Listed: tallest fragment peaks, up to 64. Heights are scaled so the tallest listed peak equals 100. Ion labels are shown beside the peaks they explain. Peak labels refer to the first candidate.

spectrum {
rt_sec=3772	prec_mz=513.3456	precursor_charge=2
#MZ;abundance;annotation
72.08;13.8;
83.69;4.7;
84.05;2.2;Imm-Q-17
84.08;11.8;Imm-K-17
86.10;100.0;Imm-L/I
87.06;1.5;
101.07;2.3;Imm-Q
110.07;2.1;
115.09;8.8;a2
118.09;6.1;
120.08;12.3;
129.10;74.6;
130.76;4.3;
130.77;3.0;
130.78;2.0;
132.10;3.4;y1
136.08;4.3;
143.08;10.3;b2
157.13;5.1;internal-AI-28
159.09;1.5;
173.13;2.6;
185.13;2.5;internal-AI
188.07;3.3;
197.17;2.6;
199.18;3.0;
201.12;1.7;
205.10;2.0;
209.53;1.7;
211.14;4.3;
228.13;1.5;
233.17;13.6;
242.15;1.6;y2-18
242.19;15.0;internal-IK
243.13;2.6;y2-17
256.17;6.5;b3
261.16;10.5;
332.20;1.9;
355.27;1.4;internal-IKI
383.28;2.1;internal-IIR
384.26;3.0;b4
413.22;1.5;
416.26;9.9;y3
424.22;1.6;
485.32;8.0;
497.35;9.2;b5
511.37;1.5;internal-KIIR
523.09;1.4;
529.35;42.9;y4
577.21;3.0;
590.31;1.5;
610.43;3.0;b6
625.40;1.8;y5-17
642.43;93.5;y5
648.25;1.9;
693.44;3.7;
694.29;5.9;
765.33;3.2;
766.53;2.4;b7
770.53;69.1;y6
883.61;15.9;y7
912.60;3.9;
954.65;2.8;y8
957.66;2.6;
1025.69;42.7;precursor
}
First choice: AAIKIIRQL
Confidence in the match: high, 99%
Close rivals: none
Calculated mass: 1024.6757 Da
Mass error: +0.9 ppm
Bonds covered: 8 of 8
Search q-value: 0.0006
Protein match: Telomeric repeat-binding factor 2-interacting protein 1 (TERF2IP, Q9NYB0)
Residues: 313-321
Order not fixed by the main ion series: none

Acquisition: The sample was prepared from Homo sapiens. Sample details: material: leukemic blasts; clinical group: acute myeloid leukemia; extract: MHC class I peptides. Digestion protocol: none (no protease). Note that the instrument was Q Exactive HF.